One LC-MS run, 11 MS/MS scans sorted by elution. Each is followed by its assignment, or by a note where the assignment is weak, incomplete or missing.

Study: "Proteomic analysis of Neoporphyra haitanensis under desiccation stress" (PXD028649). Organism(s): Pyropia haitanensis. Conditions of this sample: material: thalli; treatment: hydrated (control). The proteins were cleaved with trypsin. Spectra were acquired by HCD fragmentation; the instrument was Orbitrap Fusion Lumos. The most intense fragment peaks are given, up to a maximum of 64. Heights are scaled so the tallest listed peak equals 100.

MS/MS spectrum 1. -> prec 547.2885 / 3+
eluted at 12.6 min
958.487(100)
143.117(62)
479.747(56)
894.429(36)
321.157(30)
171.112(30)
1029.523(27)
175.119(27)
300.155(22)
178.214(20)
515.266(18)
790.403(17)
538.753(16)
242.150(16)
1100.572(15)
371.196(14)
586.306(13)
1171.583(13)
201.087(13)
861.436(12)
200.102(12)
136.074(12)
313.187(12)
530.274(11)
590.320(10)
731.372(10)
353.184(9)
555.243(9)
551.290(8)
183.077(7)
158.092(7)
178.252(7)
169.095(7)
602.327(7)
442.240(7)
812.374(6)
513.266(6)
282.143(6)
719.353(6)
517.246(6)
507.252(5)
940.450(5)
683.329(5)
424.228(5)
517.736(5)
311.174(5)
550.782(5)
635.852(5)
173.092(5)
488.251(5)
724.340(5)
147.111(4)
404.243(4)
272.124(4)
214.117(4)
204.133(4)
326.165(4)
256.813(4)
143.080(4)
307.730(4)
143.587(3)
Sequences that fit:
1. GLEAPVGGPETASGQLR via the M+1 peak: 85%
2. another sequence or form: 15%
Mods: none | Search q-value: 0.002 | Protein: Uncharacterized protein (I4F81_003185, A0ACC3BSN5) | Protein positions: 600-616
Matched peaks: y1 175.119 | y8 861.436 | y9 958.487 | y9^2 479.747 | y12^2 586.306 | b2 171.112 | b3 300.155 | b4 371.196 | y1-17 158.092 | b3-18 282.143 | b4-18 353.184 | a2 143.117 | int. AP 169.095 | int. TA 173.092 | int. EA-18 183.077 | int. EA 201.087 | int. VGG 214.117 | int. QL 242.150

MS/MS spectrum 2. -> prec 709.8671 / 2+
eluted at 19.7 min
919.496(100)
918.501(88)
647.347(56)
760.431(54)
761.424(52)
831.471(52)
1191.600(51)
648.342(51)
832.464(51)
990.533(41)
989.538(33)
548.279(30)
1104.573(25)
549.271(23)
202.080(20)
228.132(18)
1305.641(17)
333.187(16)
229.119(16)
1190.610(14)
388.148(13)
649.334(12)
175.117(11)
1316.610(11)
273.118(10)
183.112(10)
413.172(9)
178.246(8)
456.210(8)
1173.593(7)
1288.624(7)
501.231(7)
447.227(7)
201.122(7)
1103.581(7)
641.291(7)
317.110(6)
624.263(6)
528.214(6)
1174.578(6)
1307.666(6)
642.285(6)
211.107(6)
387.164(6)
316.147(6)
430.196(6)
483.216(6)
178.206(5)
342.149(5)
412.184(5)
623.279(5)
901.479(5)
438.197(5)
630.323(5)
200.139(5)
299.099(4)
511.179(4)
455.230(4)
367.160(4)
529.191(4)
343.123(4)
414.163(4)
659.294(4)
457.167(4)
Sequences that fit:
1. IN[Deamidated]SNASAIVTNSAR: 55%
2. INSN[Deamidated]ASAIVTNSAR: 35%
Too few site-determining ions to place the modification firmly.
Matched peaks (best match): y1 175.117 | y3 333.187 | y4 447.227 | y5 548.279 | y6 647.347 | y7 760.431 | y8 831.471 | y9 918.501 | y10 989.538 | y11 1103.581 | y12 1190.610 | y13 1305.641 | b2 229.119 | b3 316.147 | b4 430.196 | b5 501.231 | b7 659.294 | y6-17 630.323 | y9-17 901.479 | y13-17 1288.624 | b2-18 211.107 | b4-18 412.184 | b4-17 413.172 | b5-18 483.216 | b7-18 641.291 | a2 201.122 | int. SN 202.080 | int. SNA 273.118 | int. N[Deamidated]SN-18 299.099 | int. N[Deamidated]SN 317.110 | int. N[Deamidated]SNA 388.148 | y9 M+1 919.496 | y10 M+1 990.533

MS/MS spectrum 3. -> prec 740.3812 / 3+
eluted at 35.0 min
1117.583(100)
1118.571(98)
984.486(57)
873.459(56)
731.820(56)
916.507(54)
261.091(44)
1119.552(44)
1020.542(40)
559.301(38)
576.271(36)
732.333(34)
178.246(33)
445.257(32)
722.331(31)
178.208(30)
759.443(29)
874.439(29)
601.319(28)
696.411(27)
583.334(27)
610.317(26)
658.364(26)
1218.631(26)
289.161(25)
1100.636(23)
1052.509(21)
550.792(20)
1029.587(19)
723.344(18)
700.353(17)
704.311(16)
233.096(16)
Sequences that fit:
1. RAGIANLYGLAGSGNVQGEDQK via the M+1 peak: 90%
Mods: none | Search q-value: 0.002
Matched peaks: y5 576.271 | y6 704.311 | b6 583.334 | b7 696.411 | b9 916.507 | b10 1029.587 | b11 1100.636

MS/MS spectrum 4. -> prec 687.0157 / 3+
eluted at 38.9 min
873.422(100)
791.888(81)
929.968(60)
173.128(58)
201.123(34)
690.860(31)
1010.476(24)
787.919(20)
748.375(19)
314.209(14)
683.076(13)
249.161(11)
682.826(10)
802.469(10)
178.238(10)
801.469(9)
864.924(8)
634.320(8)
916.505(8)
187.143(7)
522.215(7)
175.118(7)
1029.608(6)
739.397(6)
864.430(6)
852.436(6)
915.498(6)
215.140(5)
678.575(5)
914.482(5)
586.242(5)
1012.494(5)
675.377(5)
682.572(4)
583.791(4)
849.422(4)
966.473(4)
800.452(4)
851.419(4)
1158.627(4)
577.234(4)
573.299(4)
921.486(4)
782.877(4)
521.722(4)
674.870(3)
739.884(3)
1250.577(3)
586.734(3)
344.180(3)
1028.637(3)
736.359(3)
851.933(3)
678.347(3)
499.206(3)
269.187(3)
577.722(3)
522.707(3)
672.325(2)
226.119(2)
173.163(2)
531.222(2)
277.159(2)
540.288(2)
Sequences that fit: no peptide assigned

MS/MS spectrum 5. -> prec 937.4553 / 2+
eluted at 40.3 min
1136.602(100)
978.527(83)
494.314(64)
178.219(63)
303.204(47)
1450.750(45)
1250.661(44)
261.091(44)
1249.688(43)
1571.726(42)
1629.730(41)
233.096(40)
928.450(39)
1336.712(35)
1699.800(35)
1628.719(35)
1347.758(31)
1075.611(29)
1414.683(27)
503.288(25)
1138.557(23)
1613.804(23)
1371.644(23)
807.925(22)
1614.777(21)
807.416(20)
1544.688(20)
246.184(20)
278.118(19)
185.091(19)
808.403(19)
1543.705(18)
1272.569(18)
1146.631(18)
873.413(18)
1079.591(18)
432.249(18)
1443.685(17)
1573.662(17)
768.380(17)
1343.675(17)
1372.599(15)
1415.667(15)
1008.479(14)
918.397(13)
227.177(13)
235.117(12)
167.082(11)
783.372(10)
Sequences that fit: none found

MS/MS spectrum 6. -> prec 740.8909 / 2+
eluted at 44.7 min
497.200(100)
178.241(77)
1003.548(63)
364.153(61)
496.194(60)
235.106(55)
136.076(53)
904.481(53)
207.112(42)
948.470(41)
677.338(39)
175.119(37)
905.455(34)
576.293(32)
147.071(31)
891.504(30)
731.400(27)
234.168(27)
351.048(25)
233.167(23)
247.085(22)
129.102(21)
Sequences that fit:
1. YAEIVNLTLGDGSK via the M+1 peak: 90%
Mods: none | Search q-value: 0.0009 | Protein: Uncharacterized protein (I4F81_007265, A0ACC3C347) | Protein positions: 55-68
Matched peaks: y7 677.338 | y10 1003.548 | b2 235.106 | b3 364.153 | b5 576.293 | b8 904.481 | y1-18 129.102 | a2 207.112 | immonium Y 136.076

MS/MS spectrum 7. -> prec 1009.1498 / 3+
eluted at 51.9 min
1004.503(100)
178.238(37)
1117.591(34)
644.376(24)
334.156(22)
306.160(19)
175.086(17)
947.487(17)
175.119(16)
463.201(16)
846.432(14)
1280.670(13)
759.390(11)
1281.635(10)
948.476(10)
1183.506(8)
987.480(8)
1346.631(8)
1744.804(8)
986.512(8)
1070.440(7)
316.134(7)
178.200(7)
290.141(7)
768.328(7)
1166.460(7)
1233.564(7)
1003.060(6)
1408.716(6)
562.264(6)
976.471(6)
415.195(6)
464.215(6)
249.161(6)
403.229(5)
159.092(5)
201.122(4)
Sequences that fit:
1. FWEVISEEHGIDSSGAYIGTSDLQLDR via the M+1 peak: 99%
Mods: none | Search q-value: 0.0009 | Protein: Tubulin beta chain (TUBB1, Q84TG9) | Protein positions: 20-46
Matched peaks: y1 175.119 | y2 290.141 | y3 403.229 | y5 644.376 | y6 759.390 | y7 846.432 | y8 947.487 | y9 1004.503 | y10 1117.591 | y11 1280.670 | y13 1408.716 | y24^2 1281.635 | b2 334.156 | b3 463.201 | b4 562.264 | b16 1744.804 | y9-17 987.480 | a2 306.160 | immonium W 159.092

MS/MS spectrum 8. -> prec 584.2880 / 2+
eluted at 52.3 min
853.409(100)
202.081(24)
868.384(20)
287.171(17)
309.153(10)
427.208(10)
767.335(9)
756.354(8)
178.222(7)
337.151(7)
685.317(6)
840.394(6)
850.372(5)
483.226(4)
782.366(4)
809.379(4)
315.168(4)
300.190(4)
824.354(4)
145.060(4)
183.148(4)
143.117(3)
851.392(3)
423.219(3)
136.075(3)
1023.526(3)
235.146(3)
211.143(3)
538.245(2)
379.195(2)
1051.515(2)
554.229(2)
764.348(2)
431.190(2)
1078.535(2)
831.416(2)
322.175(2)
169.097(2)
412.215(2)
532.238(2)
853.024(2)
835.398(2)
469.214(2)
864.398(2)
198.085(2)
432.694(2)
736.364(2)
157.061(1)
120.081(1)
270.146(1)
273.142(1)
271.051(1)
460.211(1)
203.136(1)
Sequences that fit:
1. SGGLPAFDTPLA with a sodium ion in place of a proton (+21.982 Da); the site is not settled: 90%
Matched peaks: y2 203.136 | y3 300.190 | y5 538.245 | y6 685.317 | y7 756.354 | y8 853.409 | y10 1023.526 | b2 145.060 | b3 202.081 | b4 315.168 | b5 412.215 | b8 767.335 | b9 868.384 | b11 1078.535 | y8-18 835.398 | b9-18 850.372 | a4 287.171 | int. PA 169.097 | int. LP-28 183.148 | int. LP 211.143 | immonium F 120.081

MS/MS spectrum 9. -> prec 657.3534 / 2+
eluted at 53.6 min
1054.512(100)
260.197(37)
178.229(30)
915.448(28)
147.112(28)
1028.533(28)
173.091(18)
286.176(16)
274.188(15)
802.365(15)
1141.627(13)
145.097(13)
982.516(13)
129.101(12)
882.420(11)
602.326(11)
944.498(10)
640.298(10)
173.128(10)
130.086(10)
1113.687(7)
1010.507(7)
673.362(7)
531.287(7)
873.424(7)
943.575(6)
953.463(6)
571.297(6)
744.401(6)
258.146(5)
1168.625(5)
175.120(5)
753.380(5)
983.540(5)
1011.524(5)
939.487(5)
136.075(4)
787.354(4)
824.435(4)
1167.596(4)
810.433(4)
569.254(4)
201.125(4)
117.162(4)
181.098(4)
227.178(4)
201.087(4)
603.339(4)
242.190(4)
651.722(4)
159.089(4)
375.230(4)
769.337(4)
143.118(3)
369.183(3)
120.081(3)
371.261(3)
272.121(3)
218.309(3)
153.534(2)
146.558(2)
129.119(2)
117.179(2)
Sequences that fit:
1. TALLIFEEDIK with a sodium ion in place of a proton (+21.982 Da) (unlocalised): 90%
Matched peaks: y1 147.112 | y2 260.197 | y3 375.230 | y6 802.365 | y7 915.448 | y8 1028.533 | y9 1141.627 | b2 173.091 | b3 286.176 | b7 810.433 | b8 939.487 | b9 1054.512 | b10 1167.596 | y1-18 129.101 | y1-17 130.086 | y2-18 242.190 | y8-18 1010.507 | a2 145.097 | int. LL 227.178 | immonium F 120.081

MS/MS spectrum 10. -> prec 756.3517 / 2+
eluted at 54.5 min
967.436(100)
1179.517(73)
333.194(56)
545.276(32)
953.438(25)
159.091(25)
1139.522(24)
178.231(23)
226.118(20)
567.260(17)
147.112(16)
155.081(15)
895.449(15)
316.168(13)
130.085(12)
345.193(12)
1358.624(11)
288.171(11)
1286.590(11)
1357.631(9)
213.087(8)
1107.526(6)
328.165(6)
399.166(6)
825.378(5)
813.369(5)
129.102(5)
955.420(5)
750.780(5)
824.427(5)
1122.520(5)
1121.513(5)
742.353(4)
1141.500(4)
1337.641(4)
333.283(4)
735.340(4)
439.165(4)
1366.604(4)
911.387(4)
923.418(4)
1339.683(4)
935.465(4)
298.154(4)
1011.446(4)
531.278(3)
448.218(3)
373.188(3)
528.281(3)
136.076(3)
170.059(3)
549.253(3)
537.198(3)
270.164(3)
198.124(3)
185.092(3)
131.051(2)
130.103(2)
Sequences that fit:
1. GPAFWGTLDPDWK and a sodium ion in place of a proton (+21.982 Da), position not fixed by the fragments: 90%
Protein: Carbonic anhydrase (A0A075WUA8) | Protein positions: 49-61
Matched peaks: y1 147.112 | y2 333.194 | y3 448.218 | y4 545.276 | y8 953.438 | y9 1139.522 | y10 1286.590 | y11 1357.631 | b2 155.081 | b3 226.118 | b4 373.188 | b9 967.436 | b11 1179.517 | y1-18 129.102 | y1-17 130.085 | y2-17 316.168 | y9-18 1121.513 | a3 198.124 | a4 345.193 | int. PD-28 185.092 | int. PD 213.087 | int. PDW 399.166 | immonium W 159.091 | y9-18 M+1 1122.520 | y11 M+1 1358.624

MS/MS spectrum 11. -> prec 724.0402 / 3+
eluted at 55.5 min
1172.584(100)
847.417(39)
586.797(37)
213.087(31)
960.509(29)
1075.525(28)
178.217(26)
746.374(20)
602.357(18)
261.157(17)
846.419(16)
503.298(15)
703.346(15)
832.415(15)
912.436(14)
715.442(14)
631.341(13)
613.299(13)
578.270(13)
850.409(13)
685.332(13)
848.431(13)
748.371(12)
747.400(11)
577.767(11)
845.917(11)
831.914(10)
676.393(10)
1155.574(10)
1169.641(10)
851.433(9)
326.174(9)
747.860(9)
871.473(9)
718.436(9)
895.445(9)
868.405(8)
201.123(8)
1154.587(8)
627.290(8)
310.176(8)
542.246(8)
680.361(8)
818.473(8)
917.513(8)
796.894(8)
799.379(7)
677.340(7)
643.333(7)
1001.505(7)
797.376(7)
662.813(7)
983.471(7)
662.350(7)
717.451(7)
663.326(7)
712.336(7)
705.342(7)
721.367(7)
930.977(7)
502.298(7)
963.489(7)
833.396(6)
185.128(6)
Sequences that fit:
1. LTQGTFSFLPDLTDEQINK via the M+3 peak: 99%
Mods: none | Protein: Ribulose bisphosphate carboxylase small subunit (rbcS, Q760T4) | Protein positions: 3-21
Matched peaks: y2 261.157 | y4 502.298 | y5 631.341 | y6 746.374 | y7 847.417 | y8 960.509 | y9 1075.525 | y10 1172.584 | y10^2 586.797 | y11^2 643.333 | y10-18 1154.587 | y10-17 1155.574 | y10-17^2 578.270 | b3-17 326.174 | int. PDLTD 542.246 | y4 M+1 503.298